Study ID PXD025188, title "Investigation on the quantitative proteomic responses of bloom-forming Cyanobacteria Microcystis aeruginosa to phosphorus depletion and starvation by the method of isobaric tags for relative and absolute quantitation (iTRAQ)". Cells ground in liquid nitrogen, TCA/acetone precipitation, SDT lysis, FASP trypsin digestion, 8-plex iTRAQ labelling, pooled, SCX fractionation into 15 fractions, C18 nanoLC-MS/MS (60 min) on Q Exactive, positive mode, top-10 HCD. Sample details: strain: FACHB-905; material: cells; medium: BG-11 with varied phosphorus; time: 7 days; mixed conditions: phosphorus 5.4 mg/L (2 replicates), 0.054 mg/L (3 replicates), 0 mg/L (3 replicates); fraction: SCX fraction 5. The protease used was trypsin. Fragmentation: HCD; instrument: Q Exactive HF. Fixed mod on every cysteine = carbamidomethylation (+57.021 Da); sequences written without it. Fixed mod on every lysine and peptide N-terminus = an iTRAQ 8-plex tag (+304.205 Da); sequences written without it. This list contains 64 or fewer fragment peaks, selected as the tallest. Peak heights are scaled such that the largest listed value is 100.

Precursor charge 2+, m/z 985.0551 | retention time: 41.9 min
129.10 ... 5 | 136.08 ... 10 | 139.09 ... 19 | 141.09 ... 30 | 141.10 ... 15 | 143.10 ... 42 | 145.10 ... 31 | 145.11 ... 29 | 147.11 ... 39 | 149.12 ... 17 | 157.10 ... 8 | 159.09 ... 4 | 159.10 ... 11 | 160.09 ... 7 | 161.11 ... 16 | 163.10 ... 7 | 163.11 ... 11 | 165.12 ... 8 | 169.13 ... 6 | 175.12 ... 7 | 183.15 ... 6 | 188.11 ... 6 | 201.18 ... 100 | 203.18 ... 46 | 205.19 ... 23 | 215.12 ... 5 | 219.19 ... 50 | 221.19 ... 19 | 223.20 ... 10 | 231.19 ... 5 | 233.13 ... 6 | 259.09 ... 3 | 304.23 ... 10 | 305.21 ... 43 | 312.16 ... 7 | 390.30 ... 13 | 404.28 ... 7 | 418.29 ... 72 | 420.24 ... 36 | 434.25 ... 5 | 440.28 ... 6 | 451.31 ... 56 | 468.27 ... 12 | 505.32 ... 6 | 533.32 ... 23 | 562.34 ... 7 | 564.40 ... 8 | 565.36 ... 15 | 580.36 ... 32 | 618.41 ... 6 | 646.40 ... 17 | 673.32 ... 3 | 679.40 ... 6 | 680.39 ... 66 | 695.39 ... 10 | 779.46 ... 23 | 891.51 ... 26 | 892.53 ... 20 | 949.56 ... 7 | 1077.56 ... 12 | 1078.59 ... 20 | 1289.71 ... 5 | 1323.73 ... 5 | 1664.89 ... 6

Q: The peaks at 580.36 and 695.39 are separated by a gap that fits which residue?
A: A difference of 115.03 is observed; it matches aspartate (D), residue mass 115.03.

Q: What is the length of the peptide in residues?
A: Its length is 12 residues.

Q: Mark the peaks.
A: 305.21 tag ion, 312.16 internal PVD, 390.30 a1, 418.29 b1, 451.31 y1, 562.34 y2-H2O, 565.36 b2, 580.36 y2, 680.39 b3, 695.39 y3, 779.46 b4, 891.51 y5, 892.53 b5, 949.56 b6, 1077.56 y7, 1078.59 b7, 1289.71 y9

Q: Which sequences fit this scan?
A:
#1 IFN[Deamidated]VLGEPVDEK (99%)

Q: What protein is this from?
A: ATP synthase subunit beta (atpD, B0JFM7), residues 99 to 110.

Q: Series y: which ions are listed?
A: y1, y2, y3, y5, y7 and y9.

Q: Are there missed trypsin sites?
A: No missed sites.